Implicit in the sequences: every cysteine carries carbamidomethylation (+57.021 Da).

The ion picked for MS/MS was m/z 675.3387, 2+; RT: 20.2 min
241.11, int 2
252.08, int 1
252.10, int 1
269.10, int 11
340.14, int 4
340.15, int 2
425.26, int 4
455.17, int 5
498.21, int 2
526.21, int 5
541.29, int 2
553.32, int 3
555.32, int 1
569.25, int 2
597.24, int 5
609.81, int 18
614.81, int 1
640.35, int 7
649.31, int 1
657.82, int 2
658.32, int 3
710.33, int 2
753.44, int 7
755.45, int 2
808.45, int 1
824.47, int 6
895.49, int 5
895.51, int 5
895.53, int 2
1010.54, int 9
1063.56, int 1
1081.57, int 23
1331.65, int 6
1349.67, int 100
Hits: {"MHADAALSQHLR": "almost certain"}
Modifications: none
Precursor mass error: -3.1 ppm
Matched intensity: 87%
Source protein: NADP-dependent malic enzyme (CCNA_02704, A0A0H3CCV7)
Residues: 666-677
Organism: Caulobacter vibrioides
Neutral mass: 1348.663 Da
Residues whose order the peaks leave open: H10-R12
Assignments: b2 at 269.10; b3 at 340.14; y3 at 425.26; b4 at 455.17; a5 at 498.21; b5 at 526.21; y10 2+ at 541.29; y4 at 553.32; b6 at 597.24; y11 2+ at 609.81; y5 at 640.35; b7 at 710.33; y6 at 753.44; y7 at 824.47; y8 at 895.51; y9 at 1010.54; y10-H2O at 1063.56; y10 at 1081.57; prec at 1349.67

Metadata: The biological material was derived from Caulobacter vibrioides NA1000. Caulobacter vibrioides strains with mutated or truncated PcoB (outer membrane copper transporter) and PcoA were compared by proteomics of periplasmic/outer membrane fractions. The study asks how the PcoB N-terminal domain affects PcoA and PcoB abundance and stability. The sample: strain: NA1000; medium: PYE. Digestion was done with trypsin. Acquired on timsTOF Pro.